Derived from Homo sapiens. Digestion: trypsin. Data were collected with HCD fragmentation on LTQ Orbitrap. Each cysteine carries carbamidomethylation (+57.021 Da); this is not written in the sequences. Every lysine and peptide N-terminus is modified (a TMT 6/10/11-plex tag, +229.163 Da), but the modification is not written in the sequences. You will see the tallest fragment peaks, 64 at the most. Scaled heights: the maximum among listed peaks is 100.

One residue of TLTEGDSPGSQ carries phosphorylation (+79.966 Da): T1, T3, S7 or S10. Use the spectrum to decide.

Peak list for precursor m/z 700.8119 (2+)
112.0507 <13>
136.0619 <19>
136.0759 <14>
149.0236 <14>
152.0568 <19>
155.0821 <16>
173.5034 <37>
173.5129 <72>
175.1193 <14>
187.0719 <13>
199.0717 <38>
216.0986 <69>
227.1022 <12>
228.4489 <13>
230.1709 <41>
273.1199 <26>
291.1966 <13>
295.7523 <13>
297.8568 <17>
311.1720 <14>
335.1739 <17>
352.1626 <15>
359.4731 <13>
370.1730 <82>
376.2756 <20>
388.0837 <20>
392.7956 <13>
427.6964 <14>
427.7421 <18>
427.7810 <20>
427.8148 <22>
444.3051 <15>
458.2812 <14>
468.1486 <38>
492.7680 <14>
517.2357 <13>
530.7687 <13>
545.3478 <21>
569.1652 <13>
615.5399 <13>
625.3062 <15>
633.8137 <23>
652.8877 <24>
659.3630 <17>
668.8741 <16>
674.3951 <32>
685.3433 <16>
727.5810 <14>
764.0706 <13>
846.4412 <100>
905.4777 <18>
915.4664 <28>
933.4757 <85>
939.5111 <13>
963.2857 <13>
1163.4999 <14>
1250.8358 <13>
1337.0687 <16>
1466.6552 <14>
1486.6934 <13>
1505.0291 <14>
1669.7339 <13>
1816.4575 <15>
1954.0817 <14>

With the modification at S10, the peptide reads TLTEGDSPGS[Phospho]Q. On the basis of y4 at 468.1486 and b7 at 933.4757, the site that fits is S10, not S7. Putting the modification on S10 matches y4 at 468.1486, b6 at 846.4412 and b7 at 933.4757; putting it on T3 does not. Checked against y4 at 468.1486, b6 at 846.4412 and b7 at 933.4757: S10 fits, no fit for T1.

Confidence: 99%
Peaks accounted for:
216.0986 → y2-H3PO4
230.1709 → whole tag
273.1199 → y3-H3PO4
370.1730 → y4-H3PO4
444.3051 → b2
468.1486 → y4
545.3478 → b3
674.3951 → b4
846.4412 → b6
905.4777 → a7
915.4664 → b7-H2O
933.4757 → b7